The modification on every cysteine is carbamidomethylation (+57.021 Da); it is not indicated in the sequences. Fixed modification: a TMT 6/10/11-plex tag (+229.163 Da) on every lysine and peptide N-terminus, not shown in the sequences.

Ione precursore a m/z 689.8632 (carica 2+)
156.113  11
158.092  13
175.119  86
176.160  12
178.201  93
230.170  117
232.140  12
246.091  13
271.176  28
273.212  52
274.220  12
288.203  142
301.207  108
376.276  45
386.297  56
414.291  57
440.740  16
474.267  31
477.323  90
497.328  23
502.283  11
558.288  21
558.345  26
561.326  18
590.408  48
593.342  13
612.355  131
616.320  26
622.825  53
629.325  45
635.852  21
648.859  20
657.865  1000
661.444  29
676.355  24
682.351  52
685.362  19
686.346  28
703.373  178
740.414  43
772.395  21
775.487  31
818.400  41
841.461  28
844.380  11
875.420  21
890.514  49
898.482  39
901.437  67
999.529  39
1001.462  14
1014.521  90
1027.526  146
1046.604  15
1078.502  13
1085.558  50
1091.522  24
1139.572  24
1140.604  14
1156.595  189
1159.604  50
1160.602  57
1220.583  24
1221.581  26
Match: ALM(ox)DQTGEIR (0.99)
Modified residues: oxidation on M3; Share of listed intensity explained: 67%; Cleavages seen: 7 of 9; Source protein: Glycine N-acyltransferase-like protein (Gm4952, Q5FW57); Location: 220-229; Cleavage: one end was not made by the enzyme; Order not shown by the fragments: Q5-T6, G7-E8
Fragment annotation: {"y1": 175.119, "y2": 288.203, "y4": 474.267, "y6": 703.373, "y7": 818.400, "b1": 301.207, "b2": 414.291, "b3": 561.326, "b4": 676.355, "b8": 1091.522, "y1-NH3": 158.092, "y2-NH3": 271.176, "y5-NH3": 558.288, "y6-H2O": 685.362, "y6-NH3": 686.346, "y8-CH4SO": 901.437, "y9-CH4SO": 1014.521, "b3-CH4SO": 497.328, "b4-CH4SO": 612.355, "b5-CH4SO": 740.414, "b6-CH4SO": 841.461, "b7-CH4SO": 898.482, "b8-CH4SO": 1027.526, "b9-CH4SO": 1140.604, "a1": 273.212, "a2": 386.297, "prec-CH4SO 2+": 657.865, "tag ion": 230.170}

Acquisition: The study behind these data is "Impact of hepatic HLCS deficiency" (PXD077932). Organism of origin: Mus musculus. Sample details: run type: fraction series; material: liver; genotype: Hlcs floxed; time: 24 h fasted; tmt mix: eGFP-injected control and iCre-injected Hlcs liver knockout; fraction: 12. enzyme=trypsin. The fragmentation method was HCD, and the measurements were made on Orbitrap Fusion Lumos.